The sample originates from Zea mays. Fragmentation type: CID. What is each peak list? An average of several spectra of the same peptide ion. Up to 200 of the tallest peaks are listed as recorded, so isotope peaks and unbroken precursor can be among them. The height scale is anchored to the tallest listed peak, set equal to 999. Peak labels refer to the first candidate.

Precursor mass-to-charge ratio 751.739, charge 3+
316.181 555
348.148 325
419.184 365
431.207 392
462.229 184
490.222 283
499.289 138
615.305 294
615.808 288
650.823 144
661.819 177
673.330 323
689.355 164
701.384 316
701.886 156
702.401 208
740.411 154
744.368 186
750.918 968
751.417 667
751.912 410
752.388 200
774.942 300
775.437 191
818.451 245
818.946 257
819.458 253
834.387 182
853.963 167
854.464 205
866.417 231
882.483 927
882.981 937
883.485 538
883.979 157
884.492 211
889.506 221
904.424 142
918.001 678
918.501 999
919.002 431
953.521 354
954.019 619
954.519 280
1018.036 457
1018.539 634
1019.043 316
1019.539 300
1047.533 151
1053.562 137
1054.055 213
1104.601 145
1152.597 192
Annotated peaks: 689.355 is y5; 1152.597 is y9; 774.942 is y13++; 818.451 is y14++ +S; 853.963 is y15++ +A; 882.483 is y16++ +G; 918.001 is y17++ +A; 953.521 is y18++ +A; 1018.036 is y19++ +E; 1053.562 is y20++ +A; 348.148 is b3 +FAE; 419.184 is b4 +A; 490.222 is b5 +A; 1054.055 is b20++; 462.229 is a5; 775.437 is y13++ isotope; 818.946 is y14++ isotope; 819.458 is y14++ 2nd isotope; 854.464 is y15++ isotope; 882.981 is y16++ isotope; 883.485 is y16++ 2nd isotope; 883.979 is y16++ 3rd isotope; 918.501 is y17++ isotope; 919.002 is y17++ 2nd isotope; 954.019 is y18++ isotope; 954.519 is y18++ 2nd isotope; 1018.539 is y19++ isotope; 1019.043 is y19++ 2nd isotope; 1019.539 is y19++ 3rd isotope
Interpretation: FAEAAGASAIVIINHVHELYK, near certain
Modified residues: none
Calculated mass: 2252.1954 Da
Share of listed intensity explained: 62%
Backbone bonds with an ion: 11 of 20
Residues the ladder does not order: A9-I12, I13-V16, H17-Y20